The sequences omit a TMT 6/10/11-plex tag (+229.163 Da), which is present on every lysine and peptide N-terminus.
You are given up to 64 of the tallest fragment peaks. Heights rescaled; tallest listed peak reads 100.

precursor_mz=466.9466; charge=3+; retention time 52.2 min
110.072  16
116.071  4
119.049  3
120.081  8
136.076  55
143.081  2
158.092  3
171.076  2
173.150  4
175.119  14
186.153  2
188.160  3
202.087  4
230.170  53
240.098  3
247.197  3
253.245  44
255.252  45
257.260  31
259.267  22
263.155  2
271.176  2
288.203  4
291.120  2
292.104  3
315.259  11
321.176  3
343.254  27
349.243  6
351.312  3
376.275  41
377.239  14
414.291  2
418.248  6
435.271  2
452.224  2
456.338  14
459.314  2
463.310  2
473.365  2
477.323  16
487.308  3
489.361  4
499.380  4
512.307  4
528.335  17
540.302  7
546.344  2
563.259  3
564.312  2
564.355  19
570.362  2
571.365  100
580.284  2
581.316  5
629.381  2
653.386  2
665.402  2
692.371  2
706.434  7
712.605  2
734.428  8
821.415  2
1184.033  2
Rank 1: LLDYTSTK
Assignment confidence: 50%
Runners-up: LIDYTSTK [50%]
These differ only by I and L, which have the same mass.
Precursor neutral mass: 1397.818 Da
Fragment matches (best match): {"b3": 571.37, "imm(Y)": 136.08, "whole tag": 230.17, "y1": 376.28, "b1": 343.25, "y3": 564.36, "y2": 477.32, "b2": 456.34, "a1": 315.26, "b4": 734.43, "a4": 706.43, "y3-H2O": 546.34, "y2-H2O": 459.31, "y4": 665.40}

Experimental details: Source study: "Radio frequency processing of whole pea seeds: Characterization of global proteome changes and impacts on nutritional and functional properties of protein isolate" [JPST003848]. This sample is of Lathyrus oleraceus subsp. oleraceus origin. The sample: material: seed protein isolate. The proteins were cleaved with trypsin. The data come from Q Exactive.